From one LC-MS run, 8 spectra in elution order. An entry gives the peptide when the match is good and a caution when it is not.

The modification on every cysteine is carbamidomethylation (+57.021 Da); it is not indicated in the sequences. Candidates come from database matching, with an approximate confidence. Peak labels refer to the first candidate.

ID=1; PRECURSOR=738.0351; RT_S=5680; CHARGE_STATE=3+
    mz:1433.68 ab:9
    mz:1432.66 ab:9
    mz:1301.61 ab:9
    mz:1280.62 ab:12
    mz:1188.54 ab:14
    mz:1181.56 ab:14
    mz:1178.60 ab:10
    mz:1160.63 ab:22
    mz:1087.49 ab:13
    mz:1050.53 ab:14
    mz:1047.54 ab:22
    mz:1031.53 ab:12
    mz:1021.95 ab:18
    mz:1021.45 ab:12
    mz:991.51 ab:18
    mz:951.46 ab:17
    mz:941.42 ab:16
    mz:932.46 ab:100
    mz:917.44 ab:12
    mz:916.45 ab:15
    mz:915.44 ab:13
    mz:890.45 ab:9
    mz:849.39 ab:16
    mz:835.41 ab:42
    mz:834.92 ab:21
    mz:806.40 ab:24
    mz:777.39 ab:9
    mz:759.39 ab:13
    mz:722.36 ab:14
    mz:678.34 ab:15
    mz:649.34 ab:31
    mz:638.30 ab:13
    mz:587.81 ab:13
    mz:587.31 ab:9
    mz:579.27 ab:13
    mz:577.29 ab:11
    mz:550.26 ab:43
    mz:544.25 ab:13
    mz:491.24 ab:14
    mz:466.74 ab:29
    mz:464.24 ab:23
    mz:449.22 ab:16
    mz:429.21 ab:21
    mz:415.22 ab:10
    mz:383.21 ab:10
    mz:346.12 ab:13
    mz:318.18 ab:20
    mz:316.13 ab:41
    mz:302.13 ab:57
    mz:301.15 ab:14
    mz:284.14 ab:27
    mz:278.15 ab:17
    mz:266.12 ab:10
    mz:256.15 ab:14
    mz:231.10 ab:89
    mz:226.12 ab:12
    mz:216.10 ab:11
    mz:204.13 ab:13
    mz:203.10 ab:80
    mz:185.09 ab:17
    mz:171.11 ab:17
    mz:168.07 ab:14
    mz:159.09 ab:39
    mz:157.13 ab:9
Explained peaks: y2 204.13, y3 318.18, y4 449.22, y5 550.26, y6 649.34, y7 835.41, y8 932.46, y8^2 466.74, y9 1031.53, y10 1178.60, y12^2 722.36, y14^2 834.92, y17^2 991.51, b2 231.10, b3 302.13, b4 415.22, b10 1181.56, b11 1280.62, y3-17 301.15, y8-17 915.44, y13-18^2 777.39, a2 203.10, internal PQ 226.12, internal PW-28 256.15, internal QH 266.12, internal PW 284.14, internal VPW 383.21, internal PQHQ 491.24, internal PQHQF 638.30, imm(W) 159.09, y8-17 13C 916.45
ID: TEALEPQHQFVPWVTMNGK [very high, 99%]
Protein's organism: Nematostella vectensis; Precursor neutral mass: 2211.083 Da

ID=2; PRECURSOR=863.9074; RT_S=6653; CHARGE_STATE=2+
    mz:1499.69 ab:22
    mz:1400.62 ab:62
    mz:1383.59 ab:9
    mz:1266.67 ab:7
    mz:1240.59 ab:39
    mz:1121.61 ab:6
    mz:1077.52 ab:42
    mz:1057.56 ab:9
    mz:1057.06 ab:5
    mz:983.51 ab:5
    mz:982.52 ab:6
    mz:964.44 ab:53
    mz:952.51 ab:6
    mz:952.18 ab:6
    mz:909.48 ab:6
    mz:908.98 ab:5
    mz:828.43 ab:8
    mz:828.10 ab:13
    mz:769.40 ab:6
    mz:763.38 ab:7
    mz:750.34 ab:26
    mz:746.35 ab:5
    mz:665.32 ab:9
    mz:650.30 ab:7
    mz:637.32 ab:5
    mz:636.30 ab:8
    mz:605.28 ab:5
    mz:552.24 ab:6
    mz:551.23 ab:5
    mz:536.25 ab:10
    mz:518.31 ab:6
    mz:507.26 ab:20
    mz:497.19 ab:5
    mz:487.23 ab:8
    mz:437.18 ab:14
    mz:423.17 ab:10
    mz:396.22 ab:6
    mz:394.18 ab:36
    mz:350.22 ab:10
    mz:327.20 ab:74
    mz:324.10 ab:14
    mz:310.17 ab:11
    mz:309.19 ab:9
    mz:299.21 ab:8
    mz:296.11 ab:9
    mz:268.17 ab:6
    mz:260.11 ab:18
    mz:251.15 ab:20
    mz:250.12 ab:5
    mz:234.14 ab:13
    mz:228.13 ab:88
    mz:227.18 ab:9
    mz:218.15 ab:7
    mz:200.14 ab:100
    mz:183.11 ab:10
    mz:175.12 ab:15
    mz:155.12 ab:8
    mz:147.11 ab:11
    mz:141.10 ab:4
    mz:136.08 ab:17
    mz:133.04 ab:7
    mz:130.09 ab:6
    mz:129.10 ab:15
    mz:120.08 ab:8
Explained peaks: y1 147.11, y2 234.14, y3 394.18, y4 507.26, y5 636.30, y6 750.34, y8 964.44, y9 1077.52, y10 1240.59, y11 1400.62, y12 1499.69, b2 228.13, b3 327.20, b4 487.23, b5 650.30, b6 763.38, y1-18 129.10, y1-17 130.09, y11-17 1383.59, b3-18 309.19, b3-17 310.17, b6-17 746.35, a2 200.14, a3 299.21, internal VC 260.11, internal CY-28 296.11, internal CY 324.10, internal VCY 423.17, internal CYL 437.18, internal LVCY 536.25, imm(C(cam)) 133.04, imm(Y) 136.08
ID: NLVCYLVDNELCSK [very high, 99%]
Protein's organism: Nematostella vectensis; Precursor neutral mass: 1725.800 Da

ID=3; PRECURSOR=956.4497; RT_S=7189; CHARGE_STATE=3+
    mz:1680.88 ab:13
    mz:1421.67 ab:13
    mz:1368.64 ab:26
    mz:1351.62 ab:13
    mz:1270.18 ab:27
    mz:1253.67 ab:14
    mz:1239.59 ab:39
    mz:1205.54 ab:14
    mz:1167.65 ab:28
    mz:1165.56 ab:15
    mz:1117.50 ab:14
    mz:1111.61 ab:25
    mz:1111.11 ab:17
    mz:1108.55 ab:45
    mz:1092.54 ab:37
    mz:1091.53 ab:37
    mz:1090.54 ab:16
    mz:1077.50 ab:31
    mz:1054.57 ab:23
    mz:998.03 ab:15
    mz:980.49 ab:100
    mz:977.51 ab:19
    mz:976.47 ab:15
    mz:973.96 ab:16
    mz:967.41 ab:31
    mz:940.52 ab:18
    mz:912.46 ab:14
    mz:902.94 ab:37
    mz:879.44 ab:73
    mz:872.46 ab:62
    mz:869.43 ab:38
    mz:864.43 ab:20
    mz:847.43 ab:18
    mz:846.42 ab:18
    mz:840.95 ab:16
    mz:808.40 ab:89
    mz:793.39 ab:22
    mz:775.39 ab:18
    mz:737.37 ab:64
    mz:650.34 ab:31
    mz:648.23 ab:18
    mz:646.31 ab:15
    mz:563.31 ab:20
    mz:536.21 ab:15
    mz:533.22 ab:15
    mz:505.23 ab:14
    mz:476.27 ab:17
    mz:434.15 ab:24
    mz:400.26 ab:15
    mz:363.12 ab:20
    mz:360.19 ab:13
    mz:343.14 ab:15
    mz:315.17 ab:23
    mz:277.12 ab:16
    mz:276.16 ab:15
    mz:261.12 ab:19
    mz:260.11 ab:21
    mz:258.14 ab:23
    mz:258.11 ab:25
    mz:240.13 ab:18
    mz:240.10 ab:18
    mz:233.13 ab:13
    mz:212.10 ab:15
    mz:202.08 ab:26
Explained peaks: y7 872.46, y11 1421.67, b4 533.22, b5 648.23, b10 1205.54, y15-18^2 879.44, b4-18^2 258.11, a4 505.23
ID: RCESDPEAFIGIACEM[+15.9949]IPLEVVCR [low, 60%]; else something else [low, 40%]
Precursor neutral mass: 2866.327 Da

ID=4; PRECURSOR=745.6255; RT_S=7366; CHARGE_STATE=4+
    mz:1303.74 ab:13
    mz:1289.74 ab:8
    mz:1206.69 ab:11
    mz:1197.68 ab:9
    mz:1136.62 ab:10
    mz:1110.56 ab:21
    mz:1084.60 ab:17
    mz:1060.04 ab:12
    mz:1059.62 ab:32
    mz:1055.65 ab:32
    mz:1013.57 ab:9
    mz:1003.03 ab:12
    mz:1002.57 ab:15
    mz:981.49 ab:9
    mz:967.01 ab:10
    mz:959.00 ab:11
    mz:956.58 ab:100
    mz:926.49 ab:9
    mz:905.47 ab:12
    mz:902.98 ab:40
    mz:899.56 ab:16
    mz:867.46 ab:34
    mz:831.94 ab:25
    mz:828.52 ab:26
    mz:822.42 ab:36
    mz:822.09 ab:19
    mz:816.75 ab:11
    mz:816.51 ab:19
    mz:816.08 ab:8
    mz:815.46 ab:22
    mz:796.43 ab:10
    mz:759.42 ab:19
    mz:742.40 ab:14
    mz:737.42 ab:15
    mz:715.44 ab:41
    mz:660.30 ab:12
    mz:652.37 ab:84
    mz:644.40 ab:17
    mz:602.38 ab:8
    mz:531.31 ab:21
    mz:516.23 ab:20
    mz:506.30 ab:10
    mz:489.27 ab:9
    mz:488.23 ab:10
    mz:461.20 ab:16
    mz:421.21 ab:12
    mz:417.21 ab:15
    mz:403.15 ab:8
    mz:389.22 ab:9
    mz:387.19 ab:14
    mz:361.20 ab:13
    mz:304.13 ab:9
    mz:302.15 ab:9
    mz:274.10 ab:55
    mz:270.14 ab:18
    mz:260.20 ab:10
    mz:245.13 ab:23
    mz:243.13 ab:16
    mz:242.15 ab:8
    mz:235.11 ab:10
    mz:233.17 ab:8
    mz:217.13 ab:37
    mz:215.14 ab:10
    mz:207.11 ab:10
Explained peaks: y2 260.20, y6 737.42, y8 1013.57, y9 1084.60, y10 1197.68, y14^2 796.43, y15^2 831.94, y16^2 867.46, y17^2 902.98, y18^2 967.01, y20^2 1060.04, y21^2 1110.56, y23^3 822.09, b3 274.10, b4 387.19, b5 516.23, internal PFTD 461.20, internal PFTDAQ 660.30, y23^3 13C 822.42
ID: SGEIEPFTDAQAAAEGAHLALYSFDKLK [very high, 99%]
Protein's organism: Nematostella vectensis; Precursor neutral mass: 2978.473 Da
Looks chimeric with: LSSFVGAIAIGDLVK (2+, m/z 745.43): y5 531.31, y7 715.44, y8 828.52, y9 899.56, y10 956.58, y11 1055.65, y13 1289.74

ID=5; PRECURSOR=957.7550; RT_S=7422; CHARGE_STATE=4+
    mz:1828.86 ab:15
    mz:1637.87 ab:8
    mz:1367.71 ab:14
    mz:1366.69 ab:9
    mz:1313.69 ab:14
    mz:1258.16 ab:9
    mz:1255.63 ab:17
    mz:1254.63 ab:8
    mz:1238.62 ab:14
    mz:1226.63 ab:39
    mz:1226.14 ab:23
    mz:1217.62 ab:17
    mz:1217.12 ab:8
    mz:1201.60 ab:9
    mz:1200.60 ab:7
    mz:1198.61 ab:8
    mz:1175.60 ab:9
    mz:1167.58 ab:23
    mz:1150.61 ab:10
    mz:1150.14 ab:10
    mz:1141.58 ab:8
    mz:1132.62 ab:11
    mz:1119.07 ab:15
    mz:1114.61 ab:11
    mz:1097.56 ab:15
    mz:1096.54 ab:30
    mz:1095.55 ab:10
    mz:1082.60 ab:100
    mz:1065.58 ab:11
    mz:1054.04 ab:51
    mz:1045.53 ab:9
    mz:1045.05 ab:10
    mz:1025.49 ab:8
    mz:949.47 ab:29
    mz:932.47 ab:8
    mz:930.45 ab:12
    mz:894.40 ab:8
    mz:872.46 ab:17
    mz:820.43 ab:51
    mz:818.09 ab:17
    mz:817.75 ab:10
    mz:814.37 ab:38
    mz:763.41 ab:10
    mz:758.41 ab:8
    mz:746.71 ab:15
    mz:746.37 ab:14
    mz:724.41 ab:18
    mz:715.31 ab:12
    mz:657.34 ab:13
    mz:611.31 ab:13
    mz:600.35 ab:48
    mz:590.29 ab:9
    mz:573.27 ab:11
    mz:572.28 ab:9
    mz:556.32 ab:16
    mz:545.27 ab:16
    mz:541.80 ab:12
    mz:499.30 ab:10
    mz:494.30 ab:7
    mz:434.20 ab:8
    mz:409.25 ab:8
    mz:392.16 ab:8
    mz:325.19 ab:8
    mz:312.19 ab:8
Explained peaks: y4 499.30, y5 556.32, y7 758.41, y8 872.46, y10 1082.60, y10^2 541.80, y20^2 1054.04, y24^2 1258.16, b6 590.29, b12 1200.60, b13 1313.69, y10-17 1065.58, y20-18^2 1045.05, y20-17^2 1045.53, y22-17^2 1150.61, b6-18 572.28, b6-17 573.27, internal LPT 312.19, internal NLP 325.19, internal LPTP 409.25, internal PASQLN 611.31, b12 13C 1201.60
ID: NSFGLAPASQLNLPTPLPPNQSAETSLPLNTTGPVQR [high, 90%]
Protein's organism: Nematostella vectensis; Precursor neutral mass: 3826.991 Da

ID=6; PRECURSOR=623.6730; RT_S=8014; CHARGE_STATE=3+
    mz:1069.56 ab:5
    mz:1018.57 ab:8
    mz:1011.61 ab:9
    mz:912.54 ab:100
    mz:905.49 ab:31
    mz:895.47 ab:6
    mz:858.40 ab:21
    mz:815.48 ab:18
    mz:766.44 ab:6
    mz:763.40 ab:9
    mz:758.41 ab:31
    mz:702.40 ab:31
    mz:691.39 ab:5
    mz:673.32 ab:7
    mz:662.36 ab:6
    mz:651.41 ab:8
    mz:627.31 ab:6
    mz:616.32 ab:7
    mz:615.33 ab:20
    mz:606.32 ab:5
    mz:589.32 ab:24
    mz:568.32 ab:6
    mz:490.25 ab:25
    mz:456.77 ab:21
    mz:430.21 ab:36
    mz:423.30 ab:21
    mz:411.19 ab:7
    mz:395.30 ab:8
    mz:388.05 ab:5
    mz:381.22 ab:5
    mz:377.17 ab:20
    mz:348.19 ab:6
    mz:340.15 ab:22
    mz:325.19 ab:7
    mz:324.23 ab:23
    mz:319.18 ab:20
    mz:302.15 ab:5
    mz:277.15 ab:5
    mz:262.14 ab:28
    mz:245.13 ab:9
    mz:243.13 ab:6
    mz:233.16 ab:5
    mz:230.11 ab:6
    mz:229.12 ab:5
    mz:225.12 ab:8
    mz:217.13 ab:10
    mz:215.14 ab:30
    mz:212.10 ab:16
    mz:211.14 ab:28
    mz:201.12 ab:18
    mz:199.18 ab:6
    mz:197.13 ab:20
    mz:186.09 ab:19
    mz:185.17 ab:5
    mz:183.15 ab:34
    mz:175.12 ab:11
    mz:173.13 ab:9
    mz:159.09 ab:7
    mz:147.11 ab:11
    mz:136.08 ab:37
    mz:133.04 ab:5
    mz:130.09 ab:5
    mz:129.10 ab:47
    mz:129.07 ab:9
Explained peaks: y1 147.11, y2 262.14, y3 377.17, y4 490.25, y5 589.32, y6 702.40, y7 815.48, y8 912.54, y8^2 456.77, y9 1011.61, b2 243.13, b6 673.32, b8 858.40, y1-18 129.10, y1-17 130.09, b2-18 225.12, b3-18 340.15, b4-18 411.19, a2 215.14, internal PFG 302.15, internal PLL 324.23, internal QVP 325.19, internal VPLL 423.30, internal PFGQ 430.21, internal PLLVID 651.41
ID: EIDAPFGQVPLLVIDDK [very high, 99%]
Protein's organism: Nematostella vectensis; Precursor neutral mass: 1867.997 Da

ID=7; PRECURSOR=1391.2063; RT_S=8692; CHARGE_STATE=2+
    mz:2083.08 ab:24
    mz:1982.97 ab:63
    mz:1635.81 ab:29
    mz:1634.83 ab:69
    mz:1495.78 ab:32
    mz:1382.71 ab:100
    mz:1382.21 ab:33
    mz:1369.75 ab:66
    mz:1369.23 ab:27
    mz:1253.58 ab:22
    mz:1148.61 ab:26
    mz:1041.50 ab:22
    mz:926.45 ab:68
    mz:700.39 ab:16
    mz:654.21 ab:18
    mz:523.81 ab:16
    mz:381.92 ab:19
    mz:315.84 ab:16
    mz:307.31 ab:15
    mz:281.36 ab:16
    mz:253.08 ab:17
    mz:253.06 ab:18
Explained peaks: y8 926.45, y9 1041.50, y12 1382.71, y13 1495.78, y18 1982.97, b7 700.39, p-18^2 1382.21
ID: VGTLDTLVGLSDDLNKVDSFVESTTR [low, 60%]; else something else [low, 40%]
Precursor neutral mass: 2780.398 Da

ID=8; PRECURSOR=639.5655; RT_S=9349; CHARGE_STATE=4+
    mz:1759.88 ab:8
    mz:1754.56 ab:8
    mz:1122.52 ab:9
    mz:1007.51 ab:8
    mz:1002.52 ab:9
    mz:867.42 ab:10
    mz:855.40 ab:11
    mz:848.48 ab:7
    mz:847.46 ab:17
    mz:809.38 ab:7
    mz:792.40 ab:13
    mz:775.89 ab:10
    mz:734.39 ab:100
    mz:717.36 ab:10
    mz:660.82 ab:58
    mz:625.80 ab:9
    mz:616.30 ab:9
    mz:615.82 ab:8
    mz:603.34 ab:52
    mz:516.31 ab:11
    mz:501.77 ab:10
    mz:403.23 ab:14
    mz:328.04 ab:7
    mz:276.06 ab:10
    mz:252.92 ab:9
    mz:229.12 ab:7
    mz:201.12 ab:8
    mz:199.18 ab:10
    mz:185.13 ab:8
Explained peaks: y3 403.23, y4 516.31, y5 603.34, y6 734.39, y7 847.46, y8 1007.51, y9 1122.52, b8 792.40, b10 1002.52, b10^2 501.77, b13^2 660.82, b14^2 717.36, b12-18^2 616.30, internal AL 185.13, internal LS 201.12, internal ID 229.12, internal DC 276.06
ID: KGSGPHIDPLSCALDCIMSLLDR [high, 90%]
Protein's organism: Nematostella vectensis; Precursor neutral mass: 2554.233 Da

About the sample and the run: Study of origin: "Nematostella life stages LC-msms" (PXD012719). The sample was prepared from Nematostella vectensis. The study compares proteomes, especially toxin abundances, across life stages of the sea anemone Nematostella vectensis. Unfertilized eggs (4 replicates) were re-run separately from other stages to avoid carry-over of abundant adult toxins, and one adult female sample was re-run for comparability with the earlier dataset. Protease used: trypsin. Instrument: Q Exactive, HCD.